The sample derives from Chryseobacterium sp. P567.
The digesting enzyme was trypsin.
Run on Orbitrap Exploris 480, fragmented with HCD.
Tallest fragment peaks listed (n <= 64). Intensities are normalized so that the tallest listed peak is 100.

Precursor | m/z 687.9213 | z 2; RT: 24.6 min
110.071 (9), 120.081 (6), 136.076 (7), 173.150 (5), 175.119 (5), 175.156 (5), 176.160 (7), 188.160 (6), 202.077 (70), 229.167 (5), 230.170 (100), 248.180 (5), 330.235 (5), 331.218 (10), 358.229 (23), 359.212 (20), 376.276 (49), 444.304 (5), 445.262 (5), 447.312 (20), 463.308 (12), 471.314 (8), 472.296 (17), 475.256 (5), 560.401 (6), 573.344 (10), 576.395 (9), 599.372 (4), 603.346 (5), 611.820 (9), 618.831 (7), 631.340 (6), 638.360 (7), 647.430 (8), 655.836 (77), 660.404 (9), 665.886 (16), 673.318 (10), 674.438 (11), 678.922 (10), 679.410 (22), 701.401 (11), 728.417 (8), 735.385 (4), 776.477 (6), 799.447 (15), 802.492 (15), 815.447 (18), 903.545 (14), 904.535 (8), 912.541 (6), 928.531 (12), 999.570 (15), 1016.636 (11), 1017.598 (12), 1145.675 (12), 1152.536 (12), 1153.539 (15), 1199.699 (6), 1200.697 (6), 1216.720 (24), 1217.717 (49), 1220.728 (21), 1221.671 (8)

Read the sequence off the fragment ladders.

The precursor ion (m/z 687.9213, charge 2+) has a neutral mass of 1373.828 Da.

Reading the y ions from the C-terminus, with water plus a proton (19.018) as the start:
y1 376.276: +357.258 = K(+229.16)
y2 447.312: +71.036 = A
y3 560.401: +113.089 = L/I
y4 674.438: +114.037 = N
y5 802.492: +128.054 = Q
y6 903.545: +101.053 = T
y7 1016.636: +113.091 = L/I
Remainder from the last y ion to MH+: 358.20 = E with the terminal +229.16

Here is the b series, read from the N-terminus and starting from a proton (1.007):
b1 359.212: +358.205 = E with the terminal +229.16
b2 472.296: +113.084 = L/I
b3 573.344: +101.048 = T
b4 701.401: +128.057 = Q
b5 815.447: +114.046 = N
b6 928.531: +113.084 = L/I
b7 999.570: +71.039 = A
From the last b ion to the whole peptide (MH+ - H2O): 357.25 = K(+229.16)

The matching peptide is [+229.1629]-ELTQNIAK[+229.1629]; 1373.828 Da is its calculated mass. The steps do not tell L from I, so the letters chosen there are not shown by the ladders.

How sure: 0.99
Fragment assignments:
ion	m/z
tag ion	230.17
y1	376.28
parent-NH3++	679.41
y2	447.31
b1	359.21
b5	815.45
b2	472.30
b7	999.57
y5	802.49
y6	903.55
b6	928.53
y4	674.44
y7	1016.64
b4	701.40
parent-H2O++	678.92
a1	331.22
b3	573.34
y3	560.40
a2	444.30